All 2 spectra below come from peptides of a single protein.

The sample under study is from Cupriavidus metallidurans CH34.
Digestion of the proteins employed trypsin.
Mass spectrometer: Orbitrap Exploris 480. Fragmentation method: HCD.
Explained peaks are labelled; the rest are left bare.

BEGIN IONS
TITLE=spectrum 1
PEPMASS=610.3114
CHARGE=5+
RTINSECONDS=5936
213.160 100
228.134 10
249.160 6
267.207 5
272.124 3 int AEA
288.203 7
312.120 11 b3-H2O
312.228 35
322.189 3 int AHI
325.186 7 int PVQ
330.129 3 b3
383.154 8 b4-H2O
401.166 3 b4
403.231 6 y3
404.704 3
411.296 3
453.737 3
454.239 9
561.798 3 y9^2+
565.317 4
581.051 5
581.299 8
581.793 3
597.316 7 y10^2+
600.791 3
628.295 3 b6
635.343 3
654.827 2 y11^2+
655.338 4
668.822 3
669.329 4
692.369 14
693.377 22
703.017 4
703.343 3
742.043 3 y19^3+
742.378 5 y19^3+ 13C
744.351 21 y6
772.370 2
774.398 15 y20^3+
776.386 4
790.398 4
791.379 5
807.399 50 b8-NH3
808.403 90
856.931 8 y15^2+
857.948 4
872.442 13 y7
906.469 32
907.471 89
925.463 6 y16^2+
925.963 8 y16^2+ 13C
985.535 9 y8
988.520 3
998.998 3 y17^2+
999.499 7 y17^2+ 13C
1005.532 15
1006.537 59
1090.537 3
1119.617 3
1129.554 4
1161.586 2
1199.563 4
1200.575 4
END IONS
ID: EAEALNVPVQFHYGALDAHIKPEDVER
Reliability: 0.99
Could also be: -

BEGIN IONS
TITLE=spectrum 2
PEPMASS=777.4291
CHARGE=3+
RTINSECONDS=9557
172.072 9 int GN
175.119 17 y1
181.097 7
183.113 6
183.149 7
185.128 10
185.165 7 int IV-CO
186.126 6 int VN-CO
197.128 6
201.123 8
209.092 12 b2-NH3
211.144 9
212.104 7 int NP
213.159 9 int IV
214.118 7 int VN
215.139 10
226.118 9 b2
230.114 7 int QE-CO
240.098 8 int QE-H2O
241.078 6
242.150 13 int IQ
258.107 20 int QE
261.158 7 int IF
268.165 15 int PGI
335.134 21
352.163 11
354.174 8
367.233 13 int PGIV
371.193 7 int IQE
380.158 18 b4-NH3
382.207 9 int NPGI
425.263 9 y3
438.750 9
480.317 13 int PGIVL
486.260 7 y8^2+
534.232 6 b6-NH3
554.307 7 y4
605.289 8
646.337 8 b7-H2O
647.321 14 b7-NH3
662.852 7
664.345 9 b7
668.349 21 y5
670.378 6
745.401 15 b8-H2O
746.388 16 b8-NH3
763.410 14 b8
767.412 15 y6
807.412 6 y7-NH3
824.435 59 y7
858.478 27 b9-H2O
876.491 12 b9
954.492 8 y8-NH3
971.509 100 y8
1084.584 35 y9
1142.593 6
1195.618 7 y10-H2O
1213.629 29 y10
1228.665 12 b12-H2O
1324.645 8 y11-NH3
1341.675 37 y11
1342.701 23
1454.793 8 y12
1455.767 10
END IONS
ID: QPGNPGIVLIQEIFGVNEHIR
Reliability: 0.99
Could also be: -

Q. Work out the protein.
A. Carboxymethylenebutenolidase (Dienelactone) hydrolase (DLH) (Rmet_3645, Q1LH59).

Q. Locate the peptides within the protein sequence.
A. QPGNPGIVLIQEIFGVNEHIR (29-49), EAEALNVPVQFHYGALDAHIKPEDVER (158-184).

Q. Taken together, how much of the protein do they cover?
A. Coverage by residue: 48 of 236 (20%).